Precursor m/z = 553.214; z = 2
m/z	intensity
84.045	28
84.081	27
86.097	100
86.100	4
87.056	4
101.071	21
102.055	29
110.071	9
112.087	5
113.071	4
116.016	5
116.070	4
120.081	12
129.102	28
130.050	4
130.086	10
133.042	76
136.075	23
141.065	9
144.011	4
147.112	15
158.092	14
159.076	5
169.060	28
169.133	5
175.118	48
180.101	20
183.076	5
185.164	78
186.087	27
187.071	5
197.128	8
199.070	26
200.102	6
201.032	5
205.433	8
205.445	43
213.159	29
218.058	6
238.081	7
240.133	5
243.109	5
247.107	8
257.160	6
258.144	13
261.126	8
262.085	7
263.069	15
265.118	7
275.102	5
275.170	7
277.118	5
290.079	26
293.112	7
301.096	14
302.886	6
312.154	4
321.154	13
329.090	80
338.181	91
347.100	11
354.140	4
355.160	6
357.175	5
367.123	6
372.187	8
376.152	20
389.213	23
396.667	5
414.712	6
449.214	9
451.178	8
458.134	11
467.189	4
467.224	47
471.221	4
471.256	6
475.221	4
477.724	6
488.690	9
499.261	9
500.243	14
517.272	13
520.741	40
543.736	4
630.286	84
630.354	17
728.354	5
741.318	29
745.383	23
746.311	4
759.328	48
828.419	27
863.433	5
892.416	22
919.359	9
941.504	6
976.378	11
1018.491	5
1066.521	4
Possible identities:
* EGC(+57.02)EYEYR - 0.99
Chemical formula: C46H64N12O18S; Calculated mass: 1104.4182 Da; Intensity explained: 42%; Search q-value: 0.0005; Source protein: Titin (Ttn, A2ASS6); Residues: 27838-27845; Protein's organism: Mus musculus; Precursor neutral mass: 1104.413 Da
Assignments:
84.05 → Imm-E-H2O
102.06 → a1+
112.09 → Imm-R-NH3
133.04 → Imm-C(cam)
136.08 → Imm-Y
158.09 → y1-NH3+
159.08 → a2+
169.06 → b2-H2O+
175.12 → y1+
187.07 → b2+
321.15 → y2-NH3+
329.09 → b3-H2O+
338.18 → y2+
347.10 → b3+
449.21 → y3-H2O+
451.18 → y6-H2O++
458.13 → b4-H2O+
467.22 → y3+
488.69 → y7++
630.29 → y4+
741.32 → y5-H2O+
759.33 → y5+
919.36 → y6+
976.38 → y7+
Probably mixed in: VLM(+15.99)DLQNQK/2 at m/z 552.79, with y1+ 147.11, b2+ 213.16, y2+ 275.17, y3+ 389.21, b4+ 475.22, y4+ 517.27, y5+ 630.35, y6+ 745.38, y7+ 892.42

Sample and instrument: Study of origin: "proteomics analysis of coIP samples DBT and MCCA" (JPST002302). Source species: Mus musculus. Conditions of this sample: genotype: wild type; treatment: anti-MCCA antibody pull-down. The digestion used trypsin. Instrument: Q Exactive (fragmentation by HCD).